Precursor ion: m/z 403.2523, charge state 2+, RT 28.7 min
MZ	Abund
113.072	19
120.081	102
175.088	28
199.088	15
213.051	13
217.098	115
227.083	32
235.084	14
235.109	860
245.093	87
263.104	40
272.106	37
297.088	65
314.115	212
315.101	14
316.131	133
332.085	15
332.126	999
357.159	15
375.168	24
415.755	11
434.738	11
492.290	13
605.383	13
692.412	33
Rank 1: ISLLFGR, probability 90%
Modifications: none
Formula: C38H64N10O9
Calculated mass: 804.4858 Da
Error: +5.3 ppm
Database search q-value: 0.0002
Protein: Nuclease SbcCD subunit D (sbcD, A0A8S0WEC3)
Residues: 182-188
Organism: Acididesulfobacillus acetoxydans
Observed mass: 804.490 Da
Labelled peaks:
y(4)	492.290
y(5) +L	605.383
y(6) +S	692.412
immonium F	120.081

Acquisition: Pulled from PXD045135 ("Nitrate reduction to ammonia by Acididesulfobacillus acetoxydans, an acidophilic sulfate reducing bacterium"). The specimen is from Acididesulfobacillus acetoxydans. Sample details: strain: DSM 29876; material: cells; medium: anoxic basal medium with glycerol and yeast extract; time: mid-exponential phase; treatment: nitrate as electron acceptor (20 mM nitrate). Digestion was done with trypsin. The mass spectrometer used was Orbitrap Exploris 480, with HCD as the fragmentation method.